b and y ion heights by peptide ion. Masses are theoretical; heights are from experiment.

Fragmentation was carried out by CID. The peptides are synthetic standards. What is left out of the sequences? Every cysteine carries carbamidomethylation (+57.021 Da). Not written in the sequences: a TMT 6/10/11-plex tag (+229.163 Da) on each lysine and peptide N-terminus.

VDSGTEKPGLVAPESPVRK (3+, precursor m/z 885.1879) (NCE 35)
'329.239','91' <b1>
'376.276','484' <y1>
'408.269','303' <y5(2+)>
'444.266','394' <b2>
'521.316','121' <y7(2+)>
'531.298','61' <b3>
'532.377','30' <y2>
'556.835','121' <y8(2+)>
'588.319','515' <b4>
'606.369','61' <y9(2+)>
'631.445','30' <y3>
'636.864','61' <b8(2+)>
'662.911','30' <y10(2+)>
'665.374','212' <b9(2+)>
'689.367','121' <b5>
'691.422','61' <y11(2+)>
'721.916','484' <b10(2+)>
'728.498','121' <y4>
'739.948','333' <y12(2+)>
'771.451','908' <b11(2+)>
'806.969','605' <b12(2+)>
'815.530','303' <y5>
'818.409','303' <b6>
'855.496','151' <b13(2+)>
'918.577','605' <y13(2+)>
'920.017','182' <b14(2+)>
'944.573','61' <y6>
'963.533','61' <b15(2+)>
'983.099','61' <y14(2+)>
'1033.622','61' <y15(2+)>
'1041.625','636' <y7>
'1062.133','121' <y16(2+)>
'1105.649','999' <y17(2+)>
'1112.662','394' <y8>
'1139.644','212' <b18(2+)>
'1163.163','212' <y18(2+)>
'1175.667','182' <b7>
'1211.731','242' <y9>
'1324.815','91' <y10>
'1329.741','30' <b9>
'1381.836','30' <y11>
'1478.889','272' <y12>
'1541.894','61' <b11>
'1612.931','272' <b12>
'1839.026','61' <b14>

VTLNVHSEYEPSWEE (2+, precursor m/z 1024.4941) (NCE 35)
'329.239','10' <b1>
'430.286','20' <b2>
'463.182','30' <y3>
'490.790','20' <b7(2+)>
'543.370','20' <b3>
'555.311','50' <b8(2+)>
'636.843','80' <b9(2+)>
'647.267','490' <y5>
'657.413','110' <b4>
'701.364','330' <b10(2+)>
'749.891','90' <b11(2+)>
'756.482','190' <b5>
'776.310','50' <y6>
'793.407','80' <b12(2+)>
'886.446','110' <b13(2+)>
'893.541','230' <b6>
'939.373','30' <y7>
'950.968','609' <b14(2+)>
'980.573','100' <b7>
'1068.416','10' <y8>
'1109.615','140' <b8>
'1155.448','30' <y9>
'1272.679','210' <b9>
'1292.507','60' <y10>
'1391.575','10' <y11>
'1401.721','999' <b10>
'1505.618','10' <y12>
'1719.750','10' <y14>

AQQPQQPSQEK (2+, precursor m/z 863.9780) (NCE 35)
'301.207','140' <b1>
'376.276','160' <y1>
'429.266','290' <b2>
'505.318','90' <y2>
'557.324','769' <b3>
'585.819','50' <y8(2+)>
'633.377','60' <y3>
'654.377','20' <b4>
'713.878','30' <y10(2+)>
'720.409','50' <y4>
'782.436','150' <b5>
'817.462','999' <y5>
'910.494','619' <b6>
'945.520','70' <y6>
'1073.579','30' <y7>
'1094.579','40' <b8>
'1170.632','989' <y8>
'1222.638','40' <b9>
'1298.690','50' <y9>
'1351.680','150' <b10>
'1426.749','40' <y10>

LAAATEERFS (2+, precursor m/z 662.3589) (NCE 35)
'253.118','40' <y2>
'343.254','280' <b1>
'384.680','30' <y6(2+)>
'409.219','230' <y3>
'414.291','270' <b2>
'485.328','290' <b3>
'536.303','999' <b8(2+)>
'538.262','949' <y4>
'556.366','350' <b4>
'609.838','300' <b9(2+)>
'667.305','10' <y5>
'768.352','330' <y6>
'786.456','769' <b6>
'839.389','190' <y7>
'910.427','280' <y8>
'915.498','320' <b7>
'981.464','549' <y9>

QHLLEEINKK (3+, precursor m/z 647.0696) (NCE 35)
'188.642','30' <y1(2+)>
'248.147','70' <b2(2+)>
'304.690','20' <b3(2+)>
'358.229','569' <b1>
'367.270','70' <y2(2+)>
'376.276','569' <y1>
'424.292','320' <y3(2+)>
'425.753','110' <b5(2+)>
'480.834','859' <y4(2+)>
'490.274','200' <b6(2+)>
'495.288','529' <b2>
'545.355','509' <y5(2+)>
'546.816','70' <b7(2+)>
'608.372','490' <b3>
'609.877','569' <y6(2+)>
'666.419','919' <y7(2+)>
'721.456','260' <b4>
'722.961','909' <y8(2+)>
'733.534','160' <y2>
'782.467','460' <b9(2+)>
'791.490','999' <y9(2+)>
'847.577','340' <y3>
'850.498','240' <b5>
'960.661','60' <y4>
'979.541','310' <b6>
'1089.703','90' <y5>
'1092.625','70' <b7>
'1206.668','60' <b8>
'1218.746','40' <y6>
'1331.830','50' <y7>

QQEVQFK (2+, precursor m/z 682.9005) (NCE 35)
'358.229','519' <b1>
'376.276','529' <y1>
'486.287','280' <b2>
'504.290','100' <y6(2+)>
'523.344','509' <y2>
'615.330','939' <b3>
'651.403','789' <y3>
'714.398','679' <b4>
'750.471','619' <y4>
'842.457','639' <b5>
'879.514','450' <y5>
'989.525','569' <b6>
'1007.572','999' <y6>

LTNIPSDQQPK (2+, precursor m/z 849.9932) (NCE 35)
'343.254','70' <b1>
'376.276','40' <y1>
'444.302','60' <b2>
'473.328','539' <y2>
'514.782','40' <y7(2+)>
'558.345','450' <b3>
'601.387','20' <y3>
'671.429','639' <b4>
'729.446','420' <y4>
'768.482','10' <b5>
'855.514','10' <b6>
'931.505','30' <y6>
'970.541','649' <b7>
'1028.557','999' <y7>
'1098.599','80' <b8>
'1141.641','80' <y8>
'1226.658','290' <b9>
'1255.684','70' <y9>
'1356.732','130' <y10>

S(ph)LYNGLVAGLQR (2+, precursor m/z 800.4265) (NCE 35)
'303.178','90' <y2>
'378.740','20' <y7(2+)>
'397.169','390' <b1>
'416.262','100' <y3>
'464.272','10' <y9(2+)>
'473.283','410' <y4>
'510.253','60' <b2>
'544.320','999' <y5>
'545.804','30' <y10(2+)>
'602.346','30' <y11(2+)>
'643.389','579' <y6>
'673.316','430' <b3>
'756.473','210' <y7>
'787.359','310' <b4>
'813.494','749' <y8>
'844.380','160' <b5>
'927.537','849' <y9>
'957.464','450' <b6>
'1056.533','719' <b7>
'1090.600','829' <y10>
'1127.570','350' <b8>
'1184.591','80' <b9>
'1203.684','939' <y11>
'1297.675','140' <b10>
'1425.734','160' <b11>

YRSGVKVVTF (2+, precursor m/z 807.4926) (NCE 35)
'267.134','20' <y2>
'393.234','30' <b1>
'533.329','10' <y8(2+)>
'549.335','70' <b2>
'575.361','360' <b6(2+)>
'611.379','360' <y9(2+)>
'624.895','999' <b7(2+)>
'636.367','30' <b3>
'674.429','969' <b8(2+)>
'693.388','50' <b4>
'724.953','619' <b9(2+)>
'792.457','90' <b5>
'822.529','50' <y5>
'921.597','10' <y6>
'978.619','70' <y7>
'1065.651','150' <y8>
'1149.714','20' <b6>
'1221.752','30' <y9>
'1248.783','40' <b7>
'1347.851','30' <b8>

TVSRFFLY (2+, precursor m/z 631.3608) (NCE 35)
'182.081','20' <y1>
'295.165','90' <y2>
'331.218','80' <b1>
'337.213','190' <b4(2+)>
'410.748','80' <b5(2+)>
'430.286','70' <b2>
'466.255','30' <y7(2+)>
'484.282','539' <b6(2+)>
'517.318','200' <b3>
'540.824','999' <b7(2+)>
'589.302','30' <y4>
'673.419','40' <b4>
'745.403','20' <y5>
'820.488','20' <b5>
'832.435','100' <y6>
'931.504','160' <y7>
'967.556','90' <b6>
'1080.640','50' <b7>